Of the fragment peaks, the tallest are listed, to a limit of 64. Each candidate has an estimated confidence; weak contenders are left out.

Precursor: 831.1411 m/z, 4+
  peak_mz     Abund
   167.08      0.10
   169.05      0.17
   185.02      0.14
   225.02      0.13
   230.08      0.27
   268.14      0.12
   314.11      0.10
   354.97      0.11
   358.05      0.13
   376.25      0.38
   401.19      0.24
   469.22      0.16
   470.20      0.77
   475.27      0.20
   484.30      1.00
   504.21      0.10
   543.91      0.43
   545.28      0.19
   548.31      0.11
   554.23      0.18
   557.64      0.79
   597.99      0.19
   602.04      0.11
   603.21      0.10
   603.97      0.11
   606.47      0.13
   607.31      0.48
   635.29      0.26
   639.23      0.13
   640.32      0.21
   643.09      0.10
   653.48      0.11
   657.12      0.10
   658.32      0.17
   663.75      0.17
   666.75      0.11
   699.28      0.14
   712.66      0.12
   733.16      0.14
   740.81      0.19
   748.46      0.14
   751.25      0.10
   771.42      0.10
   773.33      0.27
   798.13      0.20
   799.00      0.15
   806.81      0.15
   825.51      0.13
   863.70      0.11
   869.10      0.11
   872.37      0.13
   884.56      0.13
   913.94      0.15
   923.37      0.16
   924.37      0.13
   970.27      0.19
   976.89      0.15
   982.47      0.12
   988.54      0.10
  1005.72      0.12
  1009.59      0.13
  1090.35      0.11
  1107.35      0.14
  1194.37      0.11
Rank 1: (tmt)-DSLLDGHFVLATLSDTDSHSQDLGS(ph)PER - firm, 98%
Modified residues: a TMT 6/10/11-plex tag on the N-terminus and phosphorylation on S25 | Molecular formula: C135[13C]4H219N37[15N]O54P | Error: -1.4 ppm | Share of listed intensity explained: 39% | Bonds covered: 7 of 27 | Protein: Cell cycle checkpoint control protein RAD9A (RAD9A, Q99638) | Residues: 253-280 | Protein's organism: Homo sapiens
Peaks accounted for:
- 401.19: y3+
- 470.20: y4-H3PO4+
- 484.30: b7++
- 545.28: b3+
- 557.64: b8++
- 607.31: b9++
- 640.32: y6-H3PO4+ or b4-H2O+
- 658.32: b4+
- 773.33: b5+
- 913.94: y17-H3PO4++
- 970.27: y9-H3PO4+
- 1107.35: y10-H3PO4+
- 1194.37: y11-H3PO4+

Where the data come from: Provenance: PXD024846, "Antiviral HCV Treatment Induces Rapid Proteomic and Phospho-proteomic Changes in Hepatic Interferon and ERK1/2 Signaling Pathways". Source species: Homo sapiens. Experimental condition: material: liver biopsy; clinical group: chronic hepatitis C virus infection; treatment: before and after direct-acting antiviral therapy mixed in TMT plex. Instrument for these spectra: Orbitrap Fusion. Fragment masses are of low resolution, good to about 0.5 m/z.